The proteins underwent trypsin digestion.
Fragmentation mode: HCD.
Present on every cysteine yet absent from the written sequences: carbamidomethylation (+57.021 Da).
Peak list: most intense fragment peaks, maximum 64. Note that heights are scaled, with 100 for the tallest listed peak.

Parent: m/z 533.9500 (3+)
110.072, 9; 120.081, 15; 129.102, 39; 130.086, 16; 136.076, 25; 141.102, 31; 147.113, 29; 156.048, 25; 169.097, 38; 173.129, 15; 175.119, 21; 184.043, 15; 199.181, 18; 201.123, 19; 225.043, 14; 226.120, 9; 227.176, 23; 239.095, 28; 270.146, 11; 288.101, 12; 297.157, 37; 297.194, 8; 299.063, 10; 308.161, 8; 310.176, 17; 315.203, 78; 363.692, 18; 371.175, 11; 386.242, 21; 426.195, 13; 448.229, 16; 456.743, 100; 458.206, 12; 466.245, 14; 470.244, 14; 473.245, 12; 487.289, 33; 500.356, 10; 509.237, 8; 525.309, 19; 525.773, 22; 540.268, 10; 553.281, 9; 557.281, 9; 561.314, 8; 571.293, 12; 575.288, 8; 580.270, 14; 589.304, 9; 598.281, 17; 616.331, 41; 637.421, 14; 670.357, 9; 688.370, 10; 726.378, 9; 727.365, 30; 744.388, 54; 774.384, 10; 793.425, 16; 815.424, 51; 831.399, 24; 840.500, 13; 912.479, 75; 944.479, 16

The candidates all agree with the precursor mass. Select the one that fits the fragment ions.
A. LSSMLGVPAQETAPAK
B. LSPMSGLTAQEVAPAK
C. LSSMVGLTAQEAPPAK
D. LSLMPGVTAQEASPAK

Answer: A

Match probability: 0.99
Marked peaks:
* 129.102 = y1-H2O
* 130.086 = y1-NH3
* 141.102 = int(PA-CO)
* 147.113 = y1
* 169.097 = int(PA)
* 173.129 = a2
* 201.123 = b2
* 270.146 = b3-H2O
* 297.157 = int(PAQ)
* 297.194 = y3-H2O
* 315.203 = y3
* 363.692 = y7-H2O++
* 386.242 = y4
* 448.229 = y9-NH3++
* 456.743 = y9++
* 487.289 = y5
* 571.293 = b6-H2O
* 589.304 = b6
* 598.281 = int(PAQETA)
* 616.331 = y6
* 670.357 = b7-H2O
* 688.370 = b7
* 726.378 = y7-H2O
* 727.365 = y7-NH3
* 744.388 = y7
* 815.424 = y8
* 912.479 = y9